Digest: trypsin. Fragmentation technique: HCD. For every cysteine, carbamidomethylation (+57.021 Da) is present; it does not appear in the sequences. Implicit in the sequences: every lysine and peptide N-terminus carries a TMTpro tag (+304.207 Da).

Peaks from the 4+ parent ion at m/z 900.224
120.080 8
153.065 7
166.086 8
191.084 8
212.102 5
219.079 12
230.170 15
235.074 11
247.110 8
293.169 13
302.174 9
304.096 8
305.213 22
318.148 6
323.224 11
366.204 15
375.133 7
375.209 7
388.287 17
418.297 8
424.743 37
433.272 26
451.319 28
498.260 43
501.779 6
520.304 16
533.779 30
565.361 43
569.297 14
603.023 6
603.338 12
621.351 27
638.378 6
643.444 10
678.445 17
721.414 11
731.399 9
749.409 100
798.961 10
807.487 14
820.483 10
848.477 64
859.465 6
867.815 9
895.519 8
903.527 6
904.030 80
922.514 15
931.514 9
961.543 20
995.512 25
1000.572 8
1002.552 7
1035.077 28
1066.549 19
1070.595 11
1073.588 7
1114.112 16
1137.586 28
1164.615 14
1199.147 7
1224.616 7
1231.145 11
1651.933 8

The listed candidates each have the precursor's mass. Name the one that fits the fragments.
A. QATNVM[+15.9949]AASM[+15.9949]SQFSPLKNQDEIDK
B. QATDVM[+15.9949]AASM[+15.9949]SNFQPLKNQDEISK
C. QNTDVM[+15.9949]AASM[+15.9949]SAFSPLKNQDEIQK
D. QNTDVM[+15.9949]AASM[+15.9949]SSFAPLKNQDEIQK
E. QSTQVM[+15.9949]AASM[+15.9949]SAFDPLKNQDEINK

It's E: QSTQVM[+15.9949]AASM[+15.9949]SAFDPLKNQDEINK.

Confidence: 0.99
Explained peaks: [(451.32, "y1"), (565.36, "y2"), (678.45, "y3"), (807.49, "y4"), (922.51, "y5"), (1164.62, "y7"), (798.96, "y8^2+"), (904.03, "y10^2+"), (603.02, "y10^3+"), (961.54, "y11^2+"), (1035.08, "y12^2+"), (1070.60, "y13^2+"), (1114.11, "y14^2+"), (1231.15, "y16^2+"), (433.27, "b1"), (520.30, "b2"), (621.35, "b3"), (749.41, "b4"), (848.48, "b5"), (995.51, "b6"), (1066.55, "b7"), (1137.59, "b8"), (1224.62, "b9"), (895.52, "y10-NH3^2+"), (1199.15, "y16-CH4SO^2+"), (603.34, "b3-H2O"), (731.40, "b4-H2O"), (931.51, "b6-CH4SO"), (1002.55, "b7-CH4SO"), (1073.59, "b8-CH4SO"), (721.41, "a4"), (820.48, "a5"), (191.08, "int. M[+15.9949]A-CO"), (219.08, "int. M[+15.9949]A"), (235.07, "int. SM[+15.9949]"), (247.11, "int. VM[+15.9949]"), (318.15, "int. VM[+15.9949]A"), (643.44, "int. PLK"), (1000.57, "int. PLKNQD"), (120.08, "imm F"), (305.21, "whole tag")]